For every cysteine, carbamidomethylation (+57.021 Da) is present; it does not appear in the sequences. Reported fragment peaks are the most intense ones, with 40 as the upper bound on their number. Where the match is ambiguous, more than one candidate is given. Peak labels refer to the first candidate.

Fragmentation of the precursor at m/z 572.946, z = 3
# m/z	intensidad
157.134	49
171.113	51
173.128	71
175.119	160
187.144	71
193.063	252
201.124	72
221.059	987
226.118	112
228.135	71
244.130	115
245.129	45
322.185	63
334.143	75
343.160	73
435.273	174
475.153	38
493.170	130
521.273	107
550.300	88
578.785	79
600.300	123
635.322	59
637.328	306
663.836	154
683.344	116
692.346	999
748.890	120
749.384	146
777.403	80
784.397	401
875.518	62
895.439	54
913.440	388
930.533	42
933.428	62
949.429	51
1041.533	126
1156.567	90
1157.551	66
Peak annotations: internal GI at 171.113 | y1 at 175.119 | a2 at 193.063 | b2 at 221.059 | internal GIG at 228.135 | internal DK at 244.130 | y2 at 322.185 | b3 at 334.143 | internal GGLD at 343.160 | y3 at 435.273 | y8(2+) at 521.273 | y4 at 550.300 | y9(2+) at 578.785 | y10(2+) at 635.322 | y5 at 637.328 | y11(2+) at 663.836 | y12-18(2+) at 683.344 | y12(2+) at 692.346 | y13(2+) at 748.890 | y14(2+) at 777.403 | y6 at 784.397 | y7-18 at 895.439 | y7 at 913.440 | b9 at 933.428 | y8 at 1041.533 | y9 at 1156.567
Best match: M[Dioxidation]GIGGLDKEFSDIFR (fairly high)
PTMs: dioxidation on M1
Molecular formula: C75H117N19O25S
Calculated monoisotopic mass: 1715.8189 Da
Protein match: Vesicle-fusing ATPase (NSF, P18708)
Residues: 218-232
Taxon: Cricetulus griseus
Precursor neutral mass: 1715.816 Da
Order taken from the database: none

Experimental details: The material is from Cricetulus griseus. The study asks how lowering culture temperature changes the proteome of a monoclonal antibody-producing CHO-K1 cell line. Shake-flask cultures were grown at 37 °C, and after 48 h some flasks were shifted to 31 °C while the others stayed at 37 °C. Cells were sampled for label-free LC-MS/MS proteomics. Conditions of this sample: strain: CHO-K1 (monoclonal antibody producing); material: cells; medium: SFM-II; treatment: 37 °C (no shift). The digestion used trypsin. Fragmentation by HCD; spectra measured on Orbitrap Eclipse.